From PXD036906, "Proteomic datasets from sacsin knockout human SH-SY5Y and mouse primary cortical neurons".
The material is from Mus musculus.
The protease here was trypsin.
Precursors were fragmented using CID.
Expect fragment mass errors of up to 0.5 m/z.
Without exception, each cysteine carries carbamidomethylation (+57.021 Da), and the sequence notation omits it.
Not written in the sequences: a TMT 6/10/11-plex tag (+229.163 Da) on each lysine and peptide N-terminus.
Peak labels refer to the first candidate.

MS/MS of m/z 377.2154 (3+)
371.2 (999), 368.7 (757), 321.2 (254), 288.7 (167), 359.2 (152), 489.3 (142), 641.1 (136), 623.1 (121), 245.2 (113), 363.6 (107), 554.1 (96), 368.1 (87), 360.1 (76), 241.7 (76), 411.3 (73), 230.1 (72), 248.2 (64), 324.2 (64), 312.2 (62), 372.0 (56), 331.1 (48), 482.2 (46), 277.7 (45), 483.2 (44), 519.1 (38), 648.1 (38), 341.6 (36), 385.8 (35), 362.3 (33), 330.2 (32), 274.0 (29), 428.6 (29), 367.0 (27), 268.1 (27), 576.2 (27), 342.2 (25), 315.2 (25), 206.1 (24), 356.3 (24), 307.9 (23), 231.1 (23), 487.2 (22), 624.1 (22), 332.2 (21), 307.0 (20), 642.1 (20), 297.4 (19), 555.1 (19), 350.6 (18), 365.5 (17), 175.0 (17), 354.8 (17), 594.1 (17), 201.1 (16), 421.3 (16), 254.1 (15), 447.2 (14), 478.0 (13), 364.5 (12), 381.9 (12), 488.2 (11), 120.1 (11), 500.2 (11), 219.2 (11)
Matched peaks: 241.7 is y4++; 274.0 is y2; 371.2 is precursor-H2O+++; 411.3 is y3; 482.2 is y4; 519.1 is b3
Top hit: AAFEAHVR
Chance of being right: 98%
Other possibilities: none
PTMs: only the fixed ones
Elemental formula: C48[13C]4H81N14[15N]O13
Intensity explained: 27%
Bonds covered: 4 of 7
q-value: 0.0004
Residues the ladder does not order: A1-F3, V7-R8